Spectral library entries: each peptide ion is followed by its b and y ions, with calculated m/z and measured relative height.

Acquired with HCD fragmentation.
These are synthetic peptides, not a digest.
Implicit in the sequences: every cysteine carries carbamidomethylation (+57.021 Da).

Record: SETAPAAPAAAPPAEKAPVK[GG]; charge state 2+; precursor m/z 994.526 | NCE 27
261.16 7 y1
318.13 5 b3
389.17 5 b4
457.28 17 y3
528.31 5 y4
557.26 9 b6
628.29 32 b7
680.88 10 y13²⁺
800.45 47 y16²⁺
835.96 3 y17²⁺
867.42 8 b10
886.49 6 y18²⁺
938.46 17 b11
953.54 5 y8
1050.59 100 y9
1121.63 17 y10
1192.67 7 y11
1360.76 96 y13
1431.80 7 y14
1531.78 6 b17
1599.89 12 y16

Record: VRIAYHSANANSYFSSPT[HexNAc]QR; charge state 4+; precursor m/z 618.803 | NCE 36
175.12 34 y1
370.71 42 b6²⁺
414.23 59 b7²⁺
449.75 21 b8²⁺
506.77 100 b9²⁺
542.29 79 b10²⁺
599.31 60 b11²⁺
603.36 64 b5
642.83 62 b12²⁺
704.36 28 y4
740.42 50 b6
827.45 9 b7
878.42 29 y6
898.49 12 b8
1012.53 19 b9

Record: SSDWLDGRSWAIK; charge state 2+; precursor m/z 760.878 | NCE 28
147.11 91 y1
175.07 8 b2
260.20 59 y2
290.10 24 b3
331.23 25 y3
409.24 7 y7²⁺
466.75 2 y8²⁺
476.18 29 b4
517.31 3 y4
523.29 5 y9²⁺
589.26 16 b5
595.76 6 b10²⁺
604.35 7 y5
616.33 100 y10²⁺
631.28 23 b11²⁺
673.85 32 y11²⁺
687.83 4 b12²⁺
704.29 17 b6
717.36 11 y12²⁺
817.47 62 y7
917.41 10 b8
932.49 58 y8
1004.44 9 b9
1045.58 35 y9
1190.52 14 b10
1231.66 6 y10
1261.56 81 b11
1346.69 15 y11
1374.64 50 b12

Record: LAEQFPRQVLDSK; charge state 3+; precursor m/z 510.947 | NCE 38
147.11 42 y1
185.13 38 b2
234.14 100 y2
349.17 21 y3
462.26 7 y4
471.77 7 y8²⁺
545.31 12 y9²⁺
561.32 4 y5
591.84 3 b10²⁺
609.34 8 y10²⁺
673.86 16 y11²⁺
845.48 3 y7
942.54 35 y8
1069.58 7 b9
1089.61 14 y9
1217.66 4 y10